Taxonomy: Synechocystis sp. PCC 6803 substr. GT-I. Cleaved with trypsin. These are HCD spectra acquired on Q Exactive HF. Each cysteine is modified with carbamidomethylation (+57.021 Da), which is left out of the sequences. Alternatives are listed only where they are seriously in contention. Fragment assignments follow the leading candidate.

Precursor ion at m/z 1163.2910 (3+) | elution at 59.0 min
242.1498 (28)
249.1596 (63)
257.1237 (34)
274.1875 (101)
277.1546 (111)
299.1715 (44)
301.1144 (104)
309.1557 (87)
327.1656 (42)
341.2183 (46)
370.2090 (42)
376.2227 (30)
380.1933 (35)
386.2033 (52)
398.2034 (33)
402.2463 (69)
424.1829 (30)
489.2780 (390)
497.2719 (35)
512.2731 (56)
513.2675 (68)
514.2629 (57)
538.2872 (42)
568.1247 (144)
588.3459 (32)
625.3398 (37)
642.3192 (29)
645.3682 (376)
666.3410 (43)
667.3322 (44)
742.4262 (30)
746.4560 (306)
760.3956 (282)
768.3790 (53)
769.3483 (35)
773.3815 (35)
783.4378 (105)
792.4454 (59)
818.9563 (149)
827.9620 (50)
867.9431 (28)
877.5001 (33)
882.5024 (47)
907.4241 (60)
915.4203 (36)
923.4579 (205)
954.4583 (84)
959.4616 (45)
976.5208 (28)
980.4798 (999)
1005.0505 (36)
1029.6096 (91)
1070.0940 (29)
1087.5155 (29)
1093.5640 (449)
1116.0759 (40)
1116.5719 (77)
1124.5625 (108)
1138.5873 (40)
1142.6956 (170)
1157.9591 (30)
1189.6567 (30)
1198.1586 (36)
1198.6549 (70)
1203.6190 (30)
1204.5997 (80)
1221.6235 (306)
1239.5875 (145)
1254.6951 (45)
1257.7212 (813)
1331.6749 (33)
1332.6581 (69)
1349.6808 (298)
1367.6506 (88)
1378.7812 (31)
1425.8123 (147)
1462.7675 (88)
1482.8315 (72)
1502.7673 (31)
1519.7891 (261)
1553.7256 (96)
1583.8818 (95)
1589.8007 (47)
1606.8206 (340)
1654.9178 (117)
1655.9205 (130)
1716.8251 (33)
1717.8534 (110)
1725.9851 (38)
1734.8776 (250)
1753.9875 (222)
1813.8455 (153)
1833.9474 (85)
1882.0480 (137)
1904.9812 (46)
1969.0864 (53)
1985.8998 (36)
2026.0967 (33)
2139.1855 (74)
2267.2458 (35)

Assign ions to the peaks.
242.1498  int. LQ
249.1596  a2
257.1237  int. QQ
274.1875  y2
277.1546  b2
299.1715  int. AVQ
327.1656  int. PAGT
370.2090  int. LQQ
376.2227  b3
386.2033  int. AVQS
398.2034  int. PAGTA
402.2463  y3
489.2780  y4
497.2719  int. PAGTAV
512.2731  int. PSVLD
588.3459  y5
645.3682  y6
666.3410  y12-H2O++
746.4560  b6
760.3956  y7
783.4378  b15-H2O++
792.4454  b15++
818.9563  b16-H2O++
827.9620  b16++
867.9431  y16++
877.5001  b17++
923.4579  y8
976.5208  b19-NH3++
980.4798  y9
1029.6096  b9
1070.0940  b21++
1093.5640  y10
1116.0759  y22++
1116.5719  y22++ isotope
1142.6956  b10
1198.1586  b23++
1198.6549  b23++ isotope
1203.6190  y11-H2O
1204.5997  y11-NH3
1221.6235  y11
1254.6951  b24++
1257.7212  b11
1331.6749  y12-H2O
1332.6581  y12-NH3
1349.6808  y12
1425.8123  b13
1462.7675  y13
1482.8315  b14
1502.7673  y14-NH3
1519.7891  y14
1583.8818  b15
1589.8007  y15-NH3
1606.8206  y15
1654.9178  b16
1655.9205  b16 isotope
1717.8534  y16-NH3
1725.9851  a17
1734.8776  y16
1753.9875  b17
1833.9474  y17
1882.0480  b18
1904.9812  y18
1969.0864  b19
2026.0967  b20
2139.1855  b21
2267.2458  b22

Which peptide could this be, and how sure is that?
IYVTLRPSVLDPAGTAVQSGLQQLGYDGVSQVR (99%)

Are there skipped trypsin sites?
There are none.

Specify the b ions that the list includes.
b2, b3, b6, b9, b10, b11, b13, b14, b15, b16, b17, b18, b19, b20, b21, b22, b23 and b24.

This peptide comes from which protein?
Phosphoribosylformylglycinamidine synthase subunit PurS (purS, Q55842), residues 18 to 50.

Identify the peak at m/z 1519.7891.
m/z 1519.7891 is labelled y14, which refers to the last 14 residues (GLQQLGYDGVSQVR), charge 1+.